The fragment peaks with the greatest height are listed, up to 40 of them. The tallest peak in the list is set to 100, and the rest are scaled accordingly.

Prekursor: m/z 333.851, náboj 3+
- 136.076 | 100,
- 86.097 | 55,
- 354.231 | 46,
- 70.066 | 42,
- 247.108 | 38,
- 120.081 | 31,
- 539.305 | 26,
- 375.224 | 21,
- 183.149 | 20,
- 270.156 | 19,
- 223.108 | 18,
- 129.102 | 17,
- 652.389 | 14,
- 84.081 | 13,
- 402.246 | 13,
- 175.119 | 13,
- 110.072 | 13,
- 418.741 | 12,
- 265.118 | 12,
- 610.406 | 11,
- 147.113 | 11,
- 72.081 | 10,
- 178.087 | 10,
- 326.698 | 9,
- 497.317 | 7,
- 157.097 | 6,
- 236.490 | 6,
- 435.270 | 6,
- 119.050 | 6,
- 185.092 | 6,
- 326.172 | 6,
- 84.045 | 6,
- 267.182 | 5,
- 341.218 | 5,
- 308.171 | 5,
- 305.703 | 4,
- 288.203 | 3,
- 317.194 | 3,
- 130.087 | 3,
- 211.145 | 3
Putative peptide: YSPLHNIR (99%)
Chemical formula: C45H70N14O12
Bonds covered: 7 of 7
Protein: Prolyl endopeptidase (PSYICH_LOCUS4274, A0A9P0CJ77)
Residues: 629-636
Taxon: Psylliodes chrysocephalus
Measured neutral mass: 998.531 Da
Explained peaks:
imm. P	70.066
imm. L/I	86.097
imm. H	110.072
imm. Y	136.076
internal-SP-CO	157.097
y1+	175.119
internal-PL-CO	183.149
internal-SP	185.092
internal-PL	211.145
a2+	223.108
y4++	270.156
y2+	288.203
y5++	326.698
y6++	375.224
y3+	402.246
y7++	418.741
y4+	539.305
y5+	652.389

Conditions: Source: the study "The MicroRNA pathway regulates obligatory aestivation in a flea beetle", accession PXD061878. The analysed material came from Psylliodes chrysocephalus. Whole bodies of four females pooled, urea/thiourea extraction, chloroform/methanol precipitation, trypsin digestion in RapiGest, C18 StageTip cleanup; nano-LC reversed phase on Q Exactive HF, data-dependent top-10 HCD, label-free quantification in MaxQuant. Sample conditions: material: whole body, adult females (pool of 4). The digest was prepared with trypsin. Frag. method: HCD.